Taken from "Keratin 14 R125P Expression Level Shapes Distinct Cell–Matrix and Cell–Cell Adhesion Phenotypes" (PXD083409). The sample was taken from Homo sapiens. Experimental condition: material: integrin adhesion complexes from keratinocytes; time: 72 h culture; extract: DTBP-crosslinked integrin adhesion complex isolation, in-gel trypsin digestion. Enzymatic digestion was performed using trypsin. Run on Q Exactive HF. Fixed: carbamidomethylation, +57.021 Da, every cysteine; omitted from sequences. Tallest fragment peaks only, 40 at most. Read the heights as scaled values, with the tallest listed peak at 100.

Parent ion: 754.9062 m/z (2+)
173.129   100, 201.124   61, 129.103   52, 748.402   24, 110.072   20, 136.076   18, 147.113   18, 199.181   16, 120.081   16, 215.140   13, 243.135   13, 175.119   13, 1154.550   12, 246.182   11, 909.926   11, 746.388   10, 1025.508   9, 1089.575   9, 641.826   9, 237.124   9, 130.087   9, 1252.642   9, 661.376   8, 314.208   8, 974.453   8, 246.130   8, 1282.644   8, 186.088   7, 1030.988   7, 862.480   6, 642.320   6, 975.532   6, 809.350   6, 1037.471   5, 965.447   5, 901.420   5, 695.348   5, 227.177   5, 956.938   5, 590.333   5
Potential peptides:
* LLKEYQ[Deamidated]ELMNVK: about even
* LLKEYQELMN[Deamidated]VK: less likely
Interpreted peaks for the first candidate:
* 129.103 = y1-H2O
* 130.087 = y1-NH3
* 136.076 = Y immonium
* 147.113 = y1
* 199.181 = a2
* 227.177 = b2
* 246.182 = y2
* 641.826 = y10^2
* 746.388 = p-NH3^2
* 1025.508 = y8
* 1154.550 = y9
* 1282.644 = y10